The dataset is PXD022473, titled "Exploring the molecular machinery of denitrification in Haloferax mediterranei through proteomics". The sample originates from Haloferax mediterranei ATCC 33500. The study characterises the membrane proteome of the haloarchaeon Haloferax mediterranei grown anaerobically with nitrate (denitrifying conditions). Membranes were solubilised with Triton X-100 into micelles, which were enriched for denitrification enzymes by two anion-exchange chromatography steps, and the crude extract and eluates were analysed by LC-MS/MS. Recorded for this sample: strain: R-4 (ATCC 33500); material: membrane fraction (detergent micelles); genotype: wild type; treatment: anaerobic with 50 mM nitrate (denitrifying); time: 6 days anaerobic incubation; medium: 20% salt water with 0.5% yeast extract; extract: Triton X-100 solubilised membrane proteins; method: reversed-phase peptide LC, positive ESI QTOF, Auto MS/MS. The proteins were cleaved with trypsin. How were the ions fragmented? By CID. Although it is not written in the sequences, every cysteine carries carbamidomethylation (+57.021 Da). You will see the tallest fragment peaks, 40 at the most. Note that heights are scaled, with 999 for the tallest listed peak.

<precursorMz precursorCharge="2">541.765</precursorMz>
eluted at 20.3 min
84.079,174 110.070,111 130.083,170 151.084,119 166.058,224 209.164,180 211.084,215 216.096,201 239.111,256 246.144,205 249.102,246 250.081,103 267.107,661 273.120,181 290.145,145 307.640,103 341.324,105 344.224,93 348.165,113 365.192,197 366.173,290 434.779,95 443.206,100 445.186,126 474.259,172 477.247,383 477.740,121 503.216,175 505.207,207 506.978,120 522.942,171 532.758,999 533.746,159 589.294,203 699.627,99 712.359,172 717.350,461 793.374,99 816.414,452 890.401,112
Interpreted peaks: y2 +DR at 290.15 | y4 +AL at 474.26 | y5 +D at 589.29 | y6 +Q at 717.35 | y7 +V at 816.41 | y8^2 +H at 477.25 | b2 +EH at 267.11 | b3 +V at 366.17 | b7 at 793.37 | y2-17 at 273.12 | b2-18 at 249.10 | b3-18 at 348.17 | b8-18 at 890.40 | a2 at 239.11 | parent-18^2 at 532.76 | int HVQ at 365.19 | immonium H at 110.07
Assignment: EHVQDALDR (prob. 99%)
Theoretical neutral mass: 1081.5152 Da; Observed mass: 1081.515 Da